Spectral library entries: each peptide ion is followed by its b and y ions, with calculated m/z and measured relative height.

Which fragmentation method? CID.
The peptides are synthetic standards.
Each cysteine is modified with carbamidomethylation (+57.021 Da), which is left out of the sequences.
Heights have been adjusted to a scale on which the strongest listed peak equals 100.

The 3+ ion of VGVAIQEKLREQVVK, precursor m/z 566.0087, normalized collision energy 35
246.181 , 2 y(2) / 256.166 , 5 b(3) / 327.203 , 5 b(4) / 436.272 , 3 y(7)++ / 440.287 , 3 b(5) / 473.308 , 3 y(4) / 500.319 , 8 y(8)++ / 547.838 , 10 b(10)++
612.359 , 3 b(11)++ / 628.870 , 16 y(10)++ / 676.388 , 7 b(12)++ / 685.412 , 25 y(11)++ / 697.388 , 7 b(7) / 720.930 , 57 y(12)++ / 725.922 , 20 b(13)++ / 770.464 , 44 y(13)++
775.457 , 25 b(14)++ / 798.975 , 100 y(14)++

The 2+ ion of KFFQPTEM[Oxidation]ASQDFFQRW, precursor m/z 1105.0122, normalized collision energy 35
361.198 , 8 y(2) / 423.239 , 8 b(3) / 489.257 , 17 y(3) / 548.760 , 8 b(9)++ / 551.298 , 17 b(4) / 636.325 , 25 y(4) / 648.350 , 8 b(5) / 749.398 , 25 b(6)
783.394 , 100 y(5) / 829.867 , 25 y(13)++ / 860.887 , 17 b(14)++ / 878.441 , 25 b(7) / 893.896 , 8 y(14)++ / 898.421 , 25 y(6) / 1002.967 , 75 b(16)++ / 1025.476 , 17 b(8)
1026.479 , 25 y(7) / 1040.965 , 42 y(16)++ / 1096.513 , 17 b(9) / 1113.511 , 33 y(8) / 1183.545 , 8 b(10) / 1184.548 , 33 y(9) / 1331.584 , 25 y(10) / 1426.631 , 33 b(12)
1658.727 , 92 y(13) / 1786.785 , 8 y(14)

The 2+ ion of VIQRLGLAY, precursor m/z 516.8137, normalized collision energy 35
182.081 , 28 y(1) / 213.160 , 20 b(2) / 253.118 , 34 y(2) / 341.218 , 7 b(3) / 366.202 , 9 y(3) / 390.758 , 5 b(7)++ / 410.737 , 17 y(7)++ / 423.224 , 8 y(4)
426.277 , 47 b(8)++ / 467.279 , 10 y(8)++ / 497.319 , 16 b(4) / 536.308 , 9 y(5) / 610.404 , 24 b(5) / 667.425 , 21 b(6) / 692.409 , 21 y(6) / 780.509 , 75 b(7)
820.468 , 100 y(7) / 851.546 , 79 b(8) / 933.552 , 2 y(8)

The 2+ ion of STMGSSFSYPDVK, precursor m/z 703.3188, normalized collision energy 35
246.181 , 18 y(2) / 361.208 , 3 y(3) / 377.149 , 5 b(4) / 428.216 , 5 y(7)++ / 458.261 , 100 y(4) / 464.181 , 5 b(5) / 515.248 , 9 y(9)++ / 551.213 , 5 b(6)
609.279 , 67 y(11)++ / 621.324 , 35 y(5) / 659.803 , 13 y(12)++ / 708.356 , 4 y(6) / 785.313 , 8 b(8) / 855.425 , 34 y(7) / 942.457 , 34 y(8) / 948.377 , 24 b(9)
1029.489 , 16 y(9) / 1045.430 , 2 b(10) / 1086.510 , 41 y(10) / 1160.456 , 13 b(11) / 1217.551 , 13 y(11) / 1259.525 , 12 b(12)

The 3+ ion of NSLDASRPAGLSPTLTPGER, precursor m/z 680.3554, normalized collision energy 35
202.082 , 4 b(2) / 280.145 , 4 y(5)++ / 315.166 , 14 b(3) / 336.687 , 1 y(6)++ / 361.183 , 3 y(3) / 372.685 , 2 b(7)++ / 387.211 , 4 y(7)++ / 421.212 , 5 b(8)++
430.193 , 8 b(4) / 435.738 , 88 y(8)++ / 456.730 , 5 b(9)++ / 458.236 , 38 y(4) / 479.254 , 29 y(9)++ / 485.241 , 5 b(10)++ / 501.230 , 15 b(5) / 535.796 , 1 y(10)++
541.783 , 23 b(11)++ / 559.283 , 45 y(5) / 564.306 , 5 y(11)++ / 585.299 , 100 b(12)++ / 588.262 , 10 b(6) / 599.825 , 6 y(12)++ / 633.826 , 6 b(13)++ / 648.351 , 40 y(13)++
672.367 , 58 y(6) / 684.349 , 2 b(14)++ / 726.402 , 20 y(14)++ / 740.891 , 31 b(15)++ / 744.363 , 32 b(7) / 769.918 , 32 y(15)++ / 773.415 , 15 y(7) / 791.415 , 33 b(16)++
805.436 , 25 y(16)++ / 839.942 , 7 b(17)++ / 841.416 , 4 b(8) / 862.950 , 84 y(17)++ / 868.452 , 4 b(18)++ / 870.468 , 84 y(8) / 912.453 , 7 b(9) / 919.492 , 36 y(18)++
957.500 , 18 y(9) / 963.008 , 5 y(19)++ / 969.475 , 6 b(10) / 1082.559 , 16 b(11) / 1127.605 , 2 y(11) / 1169.591 , 41 b(12)

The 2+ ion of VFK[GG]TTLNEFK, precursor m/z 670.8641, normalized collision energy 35
247.144 , 5 b(2) / 294.181 , 17 y(2) / 423.224 , 6 y(3) / 489.282 , 65 b(3) / 537.267 , 20 y(4) / 547.796 , 69 y(8)++ / 590.330 , 12 b(4) / 597.811 , 1 b(9)++
621.330 , 35 y(9)++ / 650.351 , 12 y(5) / 691.377 , 3 b(5) / 751.398 , 31 y(6) / 804.461 , 11 b(6) / 852.446 , 100 y(7) / 918.504 , 4 b(7) / 1047.547 , 11 b(8)
1094.584 , 25 y(8) / 1194.615 , 7 b(9)

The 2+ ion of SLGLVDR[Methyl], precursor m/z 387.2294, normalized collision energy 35
189.135 , 3 y(1) / 201.123 , 36 b(2) / 258.145 , 5 b(3) / 287.171 , 1 y(5)++ / 304.162 , 8 y(2) / 343.713 , 10 y(6)++ / 371.229 , 23 b(4) / 403.230 , 33 y(3)
470.297 , 5 b(5) / 516.314 , 5 y(4) / 573.336 , 100 y(5)

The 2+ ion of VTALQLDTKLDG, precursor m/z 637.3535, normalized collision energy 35
191.066 , 2 y(2) / 304.150 , 1 y(3) / 385.245 , 3 b(4) / 432.245 , 2 y(4) / 485.782 , 14 b(9)++ / 513.303 , 6 b(5) / 533.293 , 5 y(5) / 537.295 , 2 y(10)++
542.324 , 7 b(10)++ / 599.838 , 100 b(11)++ / 626.387 , 6 b(6) / 648.320 , 5 y(6) / 741.414 , 4 b(7) / 761.404 , 8 y(7) / 842.462 , 4 b(8) / 889.463 , 8 y(8)
970.557 , 15 b(9) / 1002.547 , 2 y(9) / 1073.584 , 3 y(10) / 1083.641 , 17 b(10)

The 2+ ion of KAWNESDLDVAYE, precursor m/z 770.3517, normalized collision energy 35
311.124 , 38 y(2) / 382.161 , 15 y(3) / 386.219 , 2 b(3) / 481.229 , 5 y(4) / 500.262 , 2 b(4) / 530.241 , 3 b(9)++ / 579.775 , 15 b(10)++ / 596.256 , 5 y(5)
615.293 , 32 b(11)++ / 629.304 , 6 b(5) / 696.825 , 100 b(12)++ / 709.340 , 2 y(6) / 716.336 , 4 b(6) / 824.367 , 2 y(7) / 831.363 , 4 b(7) / 911.399 , 5 y(8)
944.447 , 15 b(8) / 1040.442 , 2 y(9) / 1059.474 , 15 b(9) / 1154.485 , 2 y(10) / 1158.543 , 63 b(10) / 1229.580 , 94 b(11) / 1392.643 , 7 b(12)

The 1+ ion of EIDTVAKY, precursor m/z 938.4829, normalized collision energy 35
310.176 , 33 y(2) / 358.161 , 15 b(3) / 381.213 , 62 y(3) / 459.209 , 27 b(4) / 480.282 , 23 y(4) / 558.277 , 76 b(5) / 581.329 , 80 y(5) / 629.314 , 100 b(6)
696.356 , 35 y(6) / 757.409 , 33 b(7) / 809.440 , 24 y(7)

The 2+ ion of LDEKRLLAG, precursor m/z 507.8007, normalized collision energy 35
229.118 , 10 b(2) / 329.224 , 5 y(6)++ / 358.161 , 3 b(3) / 378.224 , 4 b(6)++ / 393.745 , 100 y(7)++ / 434.766 , 31 b(7)++ / 451.259 , 21 y(8)++ / 470.285 , 45 b(8)++
486.256 , 9 b(4) / 529.346 , 8 y(5) / 642.357 , 5 b(5) / 657.441 , 16 y(6) / 755.441 , 10 b(6) / 786.483 , 9 y(7) / 868.525 , 5 b(7) / 901.510 , 3 y(8)

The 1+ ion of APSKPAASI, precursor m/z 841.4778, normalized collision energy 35
256.129 , 6 b(3) / 290.171 , 2 y(3) / 384.224 , 38 b(4) / 458.261 , 95 y(5) / 481.277 , 5 b(5) / 552.314 , 27 b(6) / 586.356 , 42 y(6) / 623.351 , 100 b(7)
673.388 , 34 y(7) / 710.383 , 72 b(8) / 770.441 , 11 y(8)